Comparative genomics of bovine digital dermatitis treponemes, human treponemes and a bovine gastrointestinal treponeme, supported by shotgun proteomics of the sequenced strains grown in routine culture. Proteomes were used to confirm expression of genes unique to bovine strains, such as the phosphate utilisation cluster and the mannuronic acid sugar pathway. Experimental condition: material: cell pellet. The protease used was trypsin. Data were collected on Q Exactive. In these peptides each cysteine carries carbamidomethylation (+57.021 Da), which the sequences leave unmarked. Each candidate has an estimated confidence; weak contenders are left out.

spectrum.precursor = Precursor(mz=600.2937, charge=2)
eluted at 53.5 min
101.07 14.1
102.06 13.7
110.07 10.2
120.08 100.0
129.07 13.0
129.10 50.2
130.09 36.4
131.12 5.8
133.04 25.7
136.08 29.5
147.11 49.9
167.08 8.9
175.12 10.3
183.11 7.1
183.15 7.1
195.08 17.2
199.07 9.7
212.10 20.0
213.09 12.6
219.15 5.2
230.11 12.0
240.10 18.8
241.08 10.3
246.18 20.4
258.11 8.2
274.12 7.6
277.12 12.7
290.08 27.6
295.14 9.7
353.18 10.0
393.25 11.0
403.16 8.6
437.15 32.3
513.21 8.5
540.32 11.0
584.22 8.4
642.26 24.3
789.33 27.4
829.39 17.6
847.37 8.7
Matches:
1. QELCEFFVK: confident
Modifications: only the fixed ones | Elemental formula: C55H82N12O16S | Calculated mass: 1198.5692 Da | Error: +3.0 ppm | Matched intensity: 78% | Cleavages seen: 6 of 8 | Observed mass: 1198.573 Da | Order not shown by the fragments: Q1-E2, C4-E5
Peak labels: 147.11 (y1) | 246.18 (y2) | 393.25 (y3) | 540.32 (y4) | 829.39 (y6) | 258.11 (b2) | 129.10 (y1-18) | 130.09 (y1-17) | 240.10 (b2-18) | 241.08 (b2-17) | 353.18 (b3-18) | 513.21 (b4-18) | 642.26 (b5-18) | 789.33 (b6-18) | 101.07 (a1) | 230.11 (a2) | 274.12 (LC internal) | 277.12 (EF internal) | 290.08 (CE internal) | 295.14 (FF internal) | 403.16 (ELC internal) | 437.15 (CEF internal) | 584.22 (CEFF internal) | 102.06 (imm. E) | 120.08 (imm. F) | 133.04 (imm. C(cam))